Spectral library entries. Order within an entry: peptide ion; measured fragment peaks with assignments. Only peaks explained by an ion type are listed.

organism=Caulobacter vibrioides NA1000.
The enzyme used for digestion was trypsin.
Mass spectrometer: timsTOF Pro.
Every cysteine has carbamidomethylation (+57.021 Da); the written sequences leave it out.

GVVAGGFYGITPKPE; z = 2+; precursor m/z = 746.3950
571.309;9999 [y5]
904.478;4316 [y8]
1165.591;4267 [y11]
741.418;3715 [y7]
470.258;3549 [y4]
245.112;3432 [y2]
1236.625;3117 [y12]
373.207;3083 [y3]
808.396;2683 [b9]
684.387;1983 [y6]
588.310;1716 [b7]
256.162;1600 [b3]
618.814;1550 [y12++]
560.317;1516 [a7]
1051.558;1367 [y9]
921.479;1133 [b10]
659.844;1050 [y13-NH3++]
444.226;1017 [y8-NH3++]
517.280;883 [y9-H2O++]
Estimated probability: 99%